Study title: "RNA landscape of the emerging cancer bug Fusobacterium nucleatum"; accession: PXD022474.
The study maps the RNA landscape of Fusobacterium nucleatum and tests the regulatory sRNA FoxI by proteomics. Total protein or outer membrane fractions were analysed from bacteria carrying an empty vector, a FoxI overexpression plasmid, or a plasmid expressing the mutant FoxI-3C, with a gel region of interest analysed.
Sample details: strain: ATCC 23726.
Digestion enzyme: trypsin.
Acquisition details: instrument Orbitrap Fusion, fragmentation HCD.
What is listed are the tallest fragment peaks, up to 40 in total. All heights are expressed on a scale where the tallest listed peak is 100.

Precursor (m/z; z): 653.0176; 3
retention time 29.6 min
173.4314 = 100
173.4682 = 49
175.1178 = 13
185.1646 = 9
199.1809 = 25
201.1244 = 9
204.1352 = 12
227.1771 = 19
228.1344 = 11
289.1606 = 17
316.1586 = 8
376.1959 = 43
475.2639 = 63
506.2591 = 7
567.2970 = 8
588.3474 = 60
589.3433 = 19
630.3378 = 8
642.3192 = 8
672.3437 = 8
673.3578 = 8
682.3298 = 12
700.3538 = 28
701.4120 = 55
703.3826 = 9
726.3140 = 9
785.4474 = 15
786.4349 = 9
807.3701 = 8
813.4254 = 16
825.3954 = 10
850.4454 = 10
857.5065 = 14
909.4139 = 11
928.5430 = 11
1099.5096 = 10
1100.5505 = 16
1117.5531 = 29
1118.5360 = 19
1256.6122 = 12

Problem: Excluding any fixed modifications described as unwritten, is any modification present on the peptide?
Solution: Yes, it has formylation on K12.

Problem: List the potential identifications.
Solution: EGGNKVDISEAK[+27.9949]ILVSGGR (prob. 85%); or something else (prob. 15%)

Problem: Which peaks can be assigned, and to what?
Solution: y(1) = 175.1178, y(3) = 289.1606, y(4) = 376.1959, y(5) = 475.2639, b(6)-H2O = 567.2970, y(6) = 588.3474, b(8) = 813.4254, y(8) = 857.5065, y(9) = 928.5430, b(12) = 1256.6122

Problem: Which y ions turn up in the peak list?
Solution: y1, y3, y4, y5, y6, y8 and y9.